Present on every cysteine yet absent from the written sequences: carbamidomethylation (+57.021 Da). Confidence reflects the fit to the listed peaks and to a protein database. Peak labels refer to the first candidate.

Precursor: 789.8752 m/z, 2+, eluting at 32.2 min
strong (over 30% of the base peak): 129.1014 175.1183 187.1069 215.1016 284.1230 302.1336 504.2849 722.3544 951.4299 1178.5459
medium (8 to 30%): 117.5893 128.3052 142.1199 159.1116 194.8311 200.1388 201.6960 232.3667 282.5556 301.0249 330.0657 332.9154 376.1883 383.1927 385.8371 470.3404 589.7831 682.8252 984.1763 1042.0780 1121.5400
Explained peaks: 175.1183: y1; 187.1069: a2; 215.1016: b2; 284.1230: b3-H2O; 302.1336: b3; 376.1883: y3; 383.1927: b4-H2O; 504.2849: y4; 589.7831: y10^2; 682.8252: y12^2; 722.3544: y5; 951.4299: y7; 1121.5400: y9; 1178.5459: y10
Peptide: DVSVGGINDW[Dioxidation]KNSR (probable)
Chemical formula: C65H103N21O25; Calculated monoisotopic mass: 1577.7434 Da; Precursor mass error: -4.8 ppm; Matched intensity: 70%; Cleavages seen: 9 of 13; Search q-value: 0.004; Protein match: Putative octaheme cytochrome c (NITMOv2_1281, A0A0K2GA08); Neutral mass: 1577.736 Da; Residues whose order the peaks leave open: D1-V2, G6-I7, N8-D9, N12-S13

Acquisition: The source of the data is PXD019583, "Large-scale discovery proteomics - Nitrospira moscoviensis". The sample was taken from Nitrospira moscoviensis. Experimental condition: run type: fraction series; strain: M-1; genome: NZ_CP011801.1; material: cells; medium: NOB mineral salts medium with nitrite; setting: membrane bioreactor, steady state; extract: soluble protein fraction, high pH reversed-phase fractionated; fraction: high pH fraction 3. Proteins were proteolysed with trypsin. Measured on Q Exactive.